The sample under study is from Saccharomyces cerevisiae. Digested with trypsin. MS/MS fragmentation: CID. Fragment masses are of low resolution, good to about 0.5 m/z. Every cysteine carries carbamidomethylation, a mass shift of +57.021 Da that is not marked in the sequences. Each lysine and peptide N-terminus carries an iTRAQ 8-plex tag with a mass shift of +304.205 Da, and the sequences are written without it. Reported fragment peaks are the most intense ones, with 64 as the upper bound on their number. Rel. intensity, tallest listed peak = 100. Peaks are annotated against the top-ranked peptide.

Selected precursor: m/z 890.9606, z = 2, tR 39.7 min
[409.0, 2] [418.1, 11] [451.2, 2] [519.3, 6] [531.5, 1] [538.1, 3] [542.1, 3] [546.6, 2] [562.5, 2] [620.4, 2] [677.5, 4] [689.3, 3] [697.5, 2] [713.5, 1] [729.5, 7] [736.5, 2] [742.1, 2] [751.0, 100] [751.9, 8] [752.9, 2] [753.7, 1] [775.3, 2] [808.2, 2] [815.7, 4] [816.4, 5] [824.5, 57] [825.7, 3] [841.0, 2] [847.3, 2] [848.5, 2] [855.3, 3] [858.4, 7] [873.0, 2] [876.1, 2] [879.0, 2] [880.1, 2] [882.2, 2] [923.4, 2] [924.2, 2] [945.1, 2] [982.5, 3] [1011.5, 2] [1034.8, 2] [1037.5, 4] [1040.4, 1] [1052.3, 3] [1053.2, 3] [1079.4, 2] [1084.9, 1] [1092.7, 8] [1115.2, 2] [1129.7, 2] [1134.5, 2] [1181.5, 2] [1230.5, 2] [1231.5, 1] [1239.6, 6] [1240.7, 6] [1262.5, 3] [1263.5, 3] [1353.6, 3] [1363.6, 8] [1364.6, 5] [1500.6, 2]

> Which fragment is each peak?
542.1,y(4)
689.3,y(5)
1052.3,y(8)
1262.5,y(10)
1363.6,y(11)
418.1,b(1)
519.3,b(2)
729.5,b(4)
858.4,b(5)
1092.7,b(7)
1239.6,b(8)
1353.6,b(9)
1500.6,b(10)
1240.7,b(8) isotope
1364.6,y(11) isotope

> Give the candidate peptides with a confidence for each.
ITPIESFFNFFD
Match confidence: high, 99%

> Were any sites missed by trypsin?
No site was missed.

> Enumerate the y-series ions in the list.
y4, y5, y8, y10 and y11.